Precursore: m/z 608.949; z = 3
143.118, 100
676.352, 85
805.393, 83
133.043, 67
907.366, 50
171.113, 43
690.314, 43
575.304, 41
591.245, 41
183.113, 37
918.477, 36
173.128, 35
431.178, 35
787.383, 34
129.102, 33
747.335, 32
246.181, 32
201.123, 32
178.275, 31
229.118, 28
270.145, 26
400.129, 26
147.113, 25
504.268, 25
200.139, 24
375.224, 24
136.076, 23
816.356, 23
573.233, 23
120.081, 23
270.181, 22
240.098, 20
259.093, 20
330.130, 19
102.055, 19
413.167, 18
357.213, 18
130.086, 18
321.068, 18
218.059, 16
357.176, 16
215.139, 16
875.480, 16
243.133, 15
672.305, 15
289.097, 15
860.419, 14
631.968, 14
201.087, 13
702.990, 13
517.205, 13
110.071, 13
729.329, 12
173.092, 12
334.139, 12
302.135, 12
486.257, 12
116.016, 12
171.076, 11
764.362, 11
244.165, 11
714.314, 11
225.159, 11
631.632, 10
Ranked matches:
1. KMEDSVGC(+57.02)LETAEEVK | high, 99%
PTMs: carbamidomethylation on C8 | Chemical formula: C74H125N19O30S2 | Calculated mass: 1823.8281 Da | Matched intensity: 50% | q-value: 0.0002 | Observed mass: 1823.825 Da | Order not fixed by the main ion series: K1-S5
What each peak is: 102.055: Imm-E; 129.102: y_1-H2O+; 130.086: y_1-NH3+; 133.043: Imm-C(cam); 147.113: y_1+; 246.181: y_2+; 302.135: internal DSV; 330.130: internal AEE; 357.213: y_3-H2O+; 375.224: y_3+; 431.178: internal EDSV; 486.257: y_4-H2O+; 504.268: y_4+; 573.233: b_5-H2O+; 575.304: y_5+; 591.245: b_5+; 672.305: b_6-H2O+; 676.352: y_6+; 690.314: b_6+; 729.329: b_7-H2O+; 747.335: b_7+; 787.383: y_7-H2O+; 805.393: y_7+; 907.366: b_8+; 918.477: y_8+

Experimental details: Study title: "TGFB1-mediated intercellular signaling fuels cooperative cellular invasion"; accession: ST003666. Species: Homo sapiens. The sample: material: conditioned medium; strain: leader subpopulation. Enzymatic digestion was performed using trypsin. Tandem mass spectra were obtained on Thermo Orbitrap Fusion Lumos Tribrid by means of HCD fragmentation.